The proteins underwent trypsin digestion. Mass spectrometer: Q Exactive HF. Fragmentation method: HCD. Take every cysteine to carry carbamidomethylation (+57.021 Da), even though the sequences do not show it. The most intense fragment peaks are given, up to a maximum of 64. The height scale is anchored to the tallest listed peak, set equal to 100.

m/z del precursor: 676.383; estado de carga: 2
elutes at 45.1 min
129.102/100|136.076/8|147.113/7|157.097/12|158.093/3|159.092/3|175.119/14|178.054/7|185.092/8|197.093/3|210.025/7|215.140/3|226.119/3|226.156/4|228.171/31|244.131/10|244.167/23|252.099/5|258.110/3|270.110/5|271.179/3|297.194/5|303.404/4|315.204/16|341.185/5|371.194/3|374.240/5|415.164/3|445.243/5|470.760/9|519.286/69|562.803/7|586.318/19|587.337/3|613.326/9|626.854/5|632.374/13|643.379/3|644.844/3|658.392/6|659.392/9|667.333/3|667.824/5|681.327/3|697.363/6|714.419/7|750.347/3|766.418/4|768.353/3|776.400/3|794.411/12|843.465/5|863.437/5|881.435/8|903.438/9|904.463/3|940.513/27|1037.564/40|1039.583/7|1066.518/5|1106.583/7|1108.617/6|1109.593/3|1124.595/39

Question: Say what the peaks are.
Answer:
129.102,y1-18
147.113,y1
157.097,internal SP-28
185.092,internal SP
226.156,y2-18
228.171,b2
244.167,y2
258.110,internal EAG
297.194,b3-18
315.204,b3
470.760,y9^2+
519.286,y10^2+
562.803,y11^2+
626.854,y12^2+
643.379,y6
714.419,y7
766.418,b8
843.465,y8
940.513,y9
1037.564,y10
1106.583,y11-18
1108.617,b11
1124.595,y11

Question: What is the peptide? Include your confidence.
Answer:
1) VKSPPEAGTQLPK (confidence 99%)

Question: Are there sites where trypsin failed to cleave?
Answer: Total missed: 1 (after K2).